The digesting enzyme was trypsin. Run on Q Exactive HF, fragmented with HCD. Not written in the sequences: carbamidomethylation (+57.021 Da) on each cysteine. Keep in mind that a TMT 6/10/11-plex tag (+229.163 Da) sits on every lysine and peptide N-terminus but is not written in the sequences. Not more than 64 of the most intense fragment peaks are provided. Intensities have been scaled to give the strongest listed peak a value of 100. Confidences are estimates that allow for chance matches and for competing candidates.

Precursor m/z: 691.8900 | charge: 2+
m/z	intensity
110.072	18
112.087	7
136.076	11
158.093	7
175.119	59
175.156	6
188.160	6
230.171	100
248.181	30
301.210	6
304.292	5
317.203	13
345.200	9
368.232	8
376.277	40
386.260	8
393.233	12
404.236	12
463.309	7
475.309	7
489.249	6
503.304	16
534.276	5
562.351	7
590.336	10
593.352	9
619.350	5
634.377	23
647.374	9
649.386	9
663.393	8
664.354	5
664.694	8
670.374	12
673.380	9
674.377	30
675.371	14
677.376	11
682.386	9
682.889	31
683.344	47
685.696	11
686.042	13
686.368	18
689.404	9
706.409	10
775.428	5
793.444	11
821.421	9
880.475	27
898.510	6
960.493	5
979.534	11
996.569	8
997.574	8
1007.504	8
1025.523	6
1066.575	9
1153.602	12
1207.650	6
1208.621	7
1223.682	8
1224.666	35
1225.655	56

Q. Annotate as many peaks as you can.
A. [(230.17, "whole tag"), (317.20, "b1"), (345.20, "y4-NH3++"), (376.28, "y1"), (404.24, "b2"), (475.31, "a3"), (503.30, "b3"), (562.35, "y2"), (590.34, "b4"), (649.39, "y3"), (677.38, "b5"), (682.89, "precursor-H2O++"), (706.41, "y4"), (775.43, "y5-H2O"), (793.44, "y5"), (821.42, "b7"), (880.48, "y6"), (979.53, "y7"), (1007.50, "b8"), (1066.58, "y8")]

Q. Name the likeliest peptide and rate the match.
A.
#1 SSVSSGSWK (confident, 99%)